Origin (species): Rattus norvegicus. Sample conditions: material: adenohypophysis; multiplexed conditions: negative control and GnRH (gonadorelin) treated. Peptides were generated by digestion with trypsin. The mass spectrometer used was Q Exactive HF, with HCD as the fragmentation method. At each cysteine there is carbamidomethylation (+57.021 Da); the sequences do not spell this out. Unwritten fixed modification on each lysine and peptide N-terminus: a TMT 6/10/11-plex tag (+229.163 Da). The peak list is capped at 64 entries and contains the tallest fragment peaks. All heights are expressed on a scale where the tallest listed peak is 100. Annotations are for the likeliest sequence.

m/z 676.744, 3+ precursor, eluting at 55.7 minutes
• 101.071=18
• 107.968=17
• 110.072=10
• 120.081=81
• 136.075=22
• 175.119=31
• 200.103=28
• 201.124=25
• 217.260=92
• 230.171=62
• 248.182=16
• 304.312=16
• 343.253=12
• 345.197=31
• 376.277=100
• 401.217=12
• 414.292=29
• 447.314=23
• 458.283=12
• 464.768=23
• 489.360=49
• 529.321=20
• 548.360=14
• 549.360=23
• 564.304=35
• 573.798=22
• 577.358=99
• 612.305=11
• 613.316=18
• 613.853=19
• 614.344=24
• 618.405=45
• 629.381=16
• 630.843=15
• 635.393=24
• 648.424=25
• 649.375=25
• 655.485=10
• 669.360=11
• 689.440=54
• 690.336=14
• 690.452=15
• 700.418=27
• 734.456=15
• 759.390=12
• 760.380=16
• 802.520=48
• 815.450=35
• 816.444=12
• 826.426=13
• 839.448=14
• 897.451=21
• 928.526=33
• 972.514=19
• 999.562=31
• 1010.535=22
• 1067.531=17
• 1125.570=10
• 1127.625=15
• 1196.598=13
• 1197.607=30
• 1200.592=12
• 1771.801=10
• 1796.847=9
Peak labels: 376.277 y1; 230.171 whole tag; 689.440 y4; 489.360 y2; 802.520 y5; 618.405 y3; 815.450 b6; 928.526 b7; 999.562 b8; 414.292 b2; 700.418 b5; 101.071 immonium Q; 629.381 b4; 1127.625 b9; 343.253 b1
Top hit: LASQAN[+0.9840]IAQVLAELK
Estimated probability: 99%
Next best: nothing close
Calculated monoisotopic mass: 2027.2032 Da
Backbone bonds with an ion: 13 of 14
Measured neutral mass: 2027.210 Da
Residues the ladder does not order: S3-Q4